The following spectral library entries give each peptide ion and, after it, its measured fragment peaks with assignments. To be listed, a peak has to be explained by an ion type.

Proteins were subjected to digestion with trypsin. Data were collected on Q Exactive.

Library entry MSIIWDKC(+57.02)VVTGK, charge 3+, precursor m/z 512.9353
[
(159.091, 735) <immonium W>
(186.123, 78) <y2-H2O+>
(187.107, 166) <y2-NH3+>
(191.084, 401) <a2+>
(204.135, 514) <y2+>
(219.080, 237) <b2+>
(305.182, 906) <y3+>
(314.153, 288) <b3-H2O+>
(314.207, 73) <internal SII>
(359.174, 119) <internal C(+57.02)VV>
(404.250, 312) <y4+>
(503.229, 92) <internal DKC(+57.02)V>
(503.323, 98) <y5+>
(590.237, 165) <internal WDKC(+57.02)>
(663.344, 445) <y6+>
(791.440, 406) <y7+>
(906.474, 1000) <y8+>
(1092.543, 647) <y9+>
]
Match confidence: confident, 99%

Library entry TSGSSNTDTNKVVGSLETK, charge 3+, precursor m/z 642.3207
[
(161.092, 583) <a2+>
(171.076, 163) <b2-H2O+>
(189.087, 333) <b2+>
(202.083, 64) <internal SN>
(216.097, 50) <internal NT>
(217.081, 59) <internal TD>
(228.097, 154) <b3-H2O+>
(230.150, 91) <y2-H2O+>
(243.142, 54) <internal NK>
(248.160, 519) <y2+>
(359.193, 236) <y3-H2O+>
(377.202, 91) <y3+>
(387.188, 29) <internal GSLE>
(490.286, 80) <y4+>
(577.318, 93) <y5+>
(634.340, 842) <y6+>
(715.400, 97) <y7-H2O+>
(733.406, 1000) <y7+>
(753.399, 28) <y14++>
(814.474, 30) <y8-H2O+>
(832.478, 567) <y8+>
(840.421, 58) <y16++>
(859.929, 51) <y17-H2O++>
(912.455, 35) <y18++>
(960.569, 86) <y9+>
(1074.616, 145) <y10+>
(1175.660, 178) <y11+>
(1290.686, 110) <y12+>
(1391.726, 134) <y13+>
(1592.819, 114) <y15+>
(1736.859, 477) <y17+>
]
Match confidence: confident, 99%

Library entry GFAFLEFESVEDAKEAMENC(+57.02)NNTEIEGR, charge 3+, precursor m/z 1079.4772
[
(158.092, 50) <y1-NH3+>
(175.119, 82) <y1+>
(177.102, 706) <a2+>
(191.118, 128) <internal FA-CO>
(205.097, 888) <b2+>
(215.139, 59) <internal LE-CO>
(219.113, 215) <internal FA>
(232.140, 384) <y2+>
(233.165, 268) <internal FL-CO>
(243.132, 80) <internal LE>
(261.160, 51) <internal FL>
(276.134, 1000) <b3+>
(361.182, 256) <y3+>
(395.205, 87) <a4+>
(423.204, 70) <b4+>
(474.266, 259) <y4+>
(603.312, 127) <y5+>
(704.350, 101) <y6+>
(818.397, 129) <y7+>
(932.444, 290) <y8+>
(1092.471, 264) <y9+>
(1206.517, 300) <y10+>
(1335.553, 570) <y11+>
(1466.607, 393) <y12+>
(1537.640, 148) <y13+>
(1649.647, 103) <y14-NH3+>
]
Match confidence: confident, 99%